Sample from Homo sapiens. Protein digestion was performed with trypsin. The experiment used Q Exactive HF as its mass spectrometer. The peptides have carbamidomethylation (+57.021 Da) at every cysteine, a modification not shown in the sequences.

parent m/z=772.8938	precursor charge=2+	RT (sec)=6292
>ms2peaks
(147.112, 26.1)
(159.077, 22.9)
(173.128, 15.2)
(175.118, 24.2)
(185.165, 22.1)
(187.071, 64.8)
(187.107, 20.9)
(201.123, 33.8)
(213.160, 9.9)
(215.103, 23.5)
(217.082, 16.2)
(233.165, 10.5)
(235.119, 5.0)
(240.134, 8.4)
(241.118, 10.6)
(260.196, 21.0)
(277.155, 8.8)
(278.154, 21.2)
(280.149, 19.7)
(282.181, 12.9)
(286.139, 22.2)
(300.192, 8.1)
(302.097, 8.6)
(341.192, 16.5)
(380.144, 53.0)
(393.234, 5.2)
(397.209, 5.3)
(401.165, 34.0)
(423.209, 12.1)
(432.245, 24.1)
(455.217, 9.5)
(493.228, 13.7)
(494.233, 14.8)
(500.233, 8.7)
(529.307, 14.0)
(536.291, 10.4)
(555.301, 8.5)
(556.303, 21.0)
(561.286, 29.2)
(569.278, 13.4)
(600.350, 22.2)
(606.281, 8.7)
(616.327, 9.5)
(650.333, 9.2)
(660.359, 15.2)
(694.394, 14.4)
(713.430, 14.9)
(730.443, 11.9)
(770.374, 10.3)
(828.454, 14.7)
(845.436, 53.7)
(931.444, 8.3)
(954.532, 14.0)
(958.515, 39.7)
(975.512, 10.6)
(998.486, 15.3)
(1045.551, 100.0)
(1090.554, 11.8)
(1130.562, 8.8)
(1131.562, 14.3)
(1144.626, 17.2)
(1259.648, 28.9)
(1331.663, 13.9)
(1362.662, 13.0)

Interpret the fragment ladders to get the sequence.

The precursor appears at m/z 772.8938 with charge 2+; its neutral mass is 1543.773 Da.

With water plus a proton (19.018) as the starting point, the y ladder from the C-terminus reads:
y1 147.112: +128.094 = K
y2 260.196: +113.084 = L/I
y4 432.245: +172.049 = a gap that may be D + G (this step gives no order)
y5 561.286: +129.041 = E
y6 660.359: +99.073 = V
y8 845.436: +185.077 = a gap that may be A + N, or G + Q (this step gives no order)
y9 958.515: +113.079 = L/I
y10 1045.551: +87.036 = S
y11 1144.626: +99.075 = V
y12 1259.648: +115.022 = D
From the last y ion up to MH+: 285.13 = a gap that may be E + R, or V + W (this step gives no order)

The b series is read from the N-terminus and starts from a proton (1.007):
b(n) 187.071: +186.064 = a gap that may be W, or A + D, or E + G (this step gives no order)
b(n) 286.139: +99.068 = V
b(n) 401.165: +115.026 = D
b(n) 500.233: +99.068 = V

Putting the steps together: [186.064]VDVSL[185.077]VE[172.049]LK. This is not a full sequence. I and L are not distinguished.

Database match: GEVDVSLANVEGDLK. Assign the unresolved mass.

Gap 186.064 -> GE (186.064)
Gap 185.077 -> AN (185.080)
Gap 172.049 -> GD (172.048)
Peptide mass: 1543.773 Da (calculated).

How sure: very high
Explained peaks: y_1 = 147.11 | a_2 = 159.08 | internal SL-CO = 173.13 | b_2 = 187.07 | internal VS = 187.11 | internal SL = 201.12 | internal VD = 215.10 | y_2 = 260.20 | internal VSL-H2O = 282.18 | b_3 = 286.14 | internal VSL = 300.19 | internal EGD = 302.10 | b_4 = 401.17 | y_4 = 432.25 | b_5 = 500.23 | y_5 = 561.29 | y_6 = 660.36 | y_8 = 845.44 | y_9 = 958.52 | y_10 = 1045.55 | y_11 = 1144.63 | y_12 = 1259.65